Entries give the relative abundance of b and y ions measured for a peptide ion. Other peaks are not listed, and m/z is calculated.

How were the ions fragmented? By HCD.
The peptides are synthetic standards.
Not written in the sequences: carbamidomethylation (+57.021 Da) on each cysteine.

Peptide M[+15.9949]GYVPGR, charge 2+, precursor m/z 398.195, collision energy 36
175.119 37% [y1], 205.064 15% [b2], 232.140 8% [y2]
329.193 100% [y3], 368.127 15% [b3], 428.262 43% [y4]
591.325 15% [y5], 648.346 20% [y6]

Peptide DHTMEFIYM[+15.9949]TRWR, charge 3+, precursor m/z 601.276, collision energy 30
175.119 6% [y1], 253.093 100% [b2], 259.153 1% [y3++]
354.141 14% [b3], 361.198 1% [y2], 464.727 1% [y6++]
521.269 1% [y7++], 594.803 10% [y8++], 614.224 4% [b5]
659.324 13% [y9++], 724.844 29% [y10++], 761.292 4% [b6]
775.368 62% [y11++], 874.376 1% [b7]

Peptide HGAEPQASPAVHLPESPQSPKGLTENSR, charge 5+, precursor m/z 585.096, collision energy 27
195.088 2% [b2], 246.614 4% [b5++], 266.125 4% [b3]
310.643 30% [b6++], 346.162 21% [b7++], 376.194 1% [y3]
389.678 5% [b8++], 395.167 50% [b4], 438.565 4% [y12+++]
492.220 6% [b5], 501.272 5% [y9++], 542.941 13% [y15+++]
544.788 4% [y10++], 580.636 1% [y16+++], 620.279 26% [b6]
626.322 9% [y17+++], 657.344 10% [y12++], 659.345 5% [y18+++]
683.024 5% [y19+++], 691.316 15% [b7], 700.860 10% [y13++]
715.375 100% [y20+++], 744.385 34% [y21+++], 765.381 4% [y14++]
768.064 39% [y22+++], 776.390 4% [y7], 778.348 4% [b8]
804.892 2% [b16++], 806.412 1% [b24+++], 810.751 1% [y23+++]
813.908 65% [y15++], 870.450 16% [y16++], 938.979 11% [y17++]
1001.537 2% [y9]

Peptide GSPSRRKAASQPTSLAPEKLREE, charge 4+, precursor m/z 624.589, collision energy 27
450.743 100% [y7++], 486.261 20% [y8++], 563.807 10% [b11++]
674.383 10% [y5], 706.374 30% [b14++], 762.916 40% [b15++]
784.431 10% [y21+++], 798.434 70% [b16++], 900.479 60% [y7]

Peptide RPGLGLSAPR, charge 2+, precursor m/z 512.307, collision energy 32
175.119 35% [y1], 254.161 6% [b2], 272.172 11% [y2]
311.183 2% [b3], 341.206 3% [b7++], 343.209 4% [y3]
376.724 2% [b8++], 424.267 2% [b4], 430.241 7% [y4]
434.256 23% [y9++], 481.288 5% [b5], 543.325 4% [y5]
594.372 7% [b6], 600.346 11% [y6], 681.404 16% [b7]
713.430 6% [y7], 752.441 63% [b8], 770.452 21% [y8]
849.494 16% [b9], 867.505 100% [y9]

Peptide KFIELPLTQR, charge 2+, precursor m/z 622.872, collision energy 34
175.119 20% [y1], 276.171 14% [b2], 303.178 2% [y2]
307.685 2% [y5++], 389.255 13% [b3], 404.225 4% [y3]
517.309 3% [y4], 518.297 7% [b4], 614.362 100% [y5]
631.381 11% [b5], 727.446 33% [y6], 856.489 44% [y7]
969.573 49% [y8], 1116.641 32% [y9]

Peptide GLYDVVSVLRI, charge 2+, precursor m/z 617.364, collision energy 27
171.113 14% [b2], 288.203 12% [y2], 334.176 9% [b3]
401.287 14% [y3], 449.203 23% [b4], 500.355 15% [y4]
532.311 8% [y9++], 548.271 28% [b5], 551.816 4% [b10++]
587.388 78% [y5], 647.340 8% [b6], 686.456 100% [y6]
734.372 3% [b7], 785.524 27% [y7], 833.440 1% [b8]
900.551 42% [y8], 1063.615 22% [y9]

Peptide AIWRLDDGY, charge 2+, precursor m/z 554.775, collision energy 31
182.081 28% [y1], 185.128 13% [b2], 239.103 14% [y2]
527.309 6% [b4], 640.393 2% [b5], 738.342 11% [y6]
755.420 10% [b6], 870.447 19% [b7], 924.421 100% [y7]
927.468 24% [b8], 1037.505 3% [y8]

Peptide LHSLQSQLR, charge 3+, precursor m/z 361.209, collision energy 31
175.119 67% [y1], 251.150 100% [b2], 252.150 13% [y4++]
288.203 64% [y2], 290.166 5% [b5++], 338.182 67% [b3]
416.262 28% [y3], 451.266 12% [b4], 503.294 80% [y4]
579.325 5% [b5]

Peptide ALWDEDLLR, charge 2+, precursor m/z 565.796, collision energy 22
175.119 6% [y1], 185.128 38% [b2], 288.203 4% [y2]
371.208 8% [b3], 401.287 3% [y3], 473.735 100% [y7++]
486.235 4% [b4], 516.314 7% [y4], 530.277 12% [y8++]
615.277 2% [b5], 645.357 14% [y5], 760.384 39% [y6]
843.388 1% [b7], 946.463 72% [y7], 956.472 1% [b8]